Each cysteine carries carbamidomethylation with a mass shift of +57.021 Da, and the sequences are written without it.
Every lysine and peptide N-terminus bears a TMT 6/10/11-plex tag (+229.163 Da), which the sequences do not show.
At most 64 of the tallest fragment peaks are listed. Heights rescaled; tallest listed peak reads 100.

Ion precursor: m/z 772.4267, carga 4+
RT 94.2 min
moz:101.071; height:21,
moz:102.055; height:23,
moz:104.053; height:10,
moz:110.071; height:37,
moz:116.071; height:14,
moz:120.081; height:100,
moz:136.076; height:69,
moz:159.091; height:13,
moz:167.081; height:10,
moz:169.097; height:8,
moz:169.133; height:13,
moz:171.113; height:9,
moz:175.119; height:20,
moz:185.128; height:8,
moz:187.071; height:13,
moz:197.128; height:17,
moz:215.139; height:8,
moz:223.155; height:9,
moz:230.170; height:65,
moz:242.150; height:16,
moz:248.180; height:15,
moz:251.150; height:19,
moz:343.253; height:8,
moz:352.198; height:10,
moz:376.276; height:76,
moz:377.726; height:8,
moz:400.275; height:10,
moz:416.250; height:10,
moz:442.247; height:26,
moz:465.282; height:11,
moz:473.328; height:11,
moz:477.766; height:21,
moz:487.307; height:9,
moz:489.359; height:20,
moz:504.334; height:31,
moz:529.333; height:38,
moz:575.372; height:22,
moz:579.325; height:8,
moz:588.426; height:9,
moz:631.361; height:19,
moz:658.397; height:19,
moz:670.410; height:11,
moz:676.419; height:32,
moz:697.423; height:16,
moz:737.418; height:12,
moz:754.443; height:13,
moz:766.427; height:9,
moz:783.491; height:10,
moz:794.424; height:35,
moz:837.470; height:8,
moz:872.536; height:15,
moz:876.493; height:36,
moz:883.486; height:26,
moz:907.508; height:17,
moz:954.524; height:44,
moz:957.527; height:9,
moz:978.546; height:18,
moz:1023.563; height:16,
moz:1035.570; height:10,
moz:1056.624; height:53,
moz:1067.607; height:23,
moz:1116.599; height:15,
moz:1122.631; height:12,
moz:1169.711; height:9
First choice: LGSGSYLAGPSFTLADVVVFPTVGTVFR 90%
Monoisotopic mass: 3085.6691 Da
Share of listed intensity explained: 36%
Backbone bonds with an ion: 13 of 27
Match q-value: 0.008
Precursor neutral mass: 3085.678 Da
Stretches of unproven order: G4-S5, P10-V18, P21-V23, G24-F27
Annotated peaks: y(1) at 175.119; y(5) at 579.325; y(8) at 876.493; y(9) at 1023.563; y(10) at 1122.631; b(1) at 343.253; b(2) at 400.275; b(3) at 487.307; b(5) at 631.361; b(6) at 794.424; b(7) at 907.508; b(8) at 978.546; b(9) at 1035.570; a(6) at 766.427; int LAG at 242.150; Imm-F at 120.081; Imm-Y at 136.076; whole tag at 230.170

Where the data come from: Source species: Oreochromis niloticus niloticus. Experimental condition: fraction: 10. The digestion used trypsin. The instrument in this experiment was Q Exactive; ions were fragmented by HCD.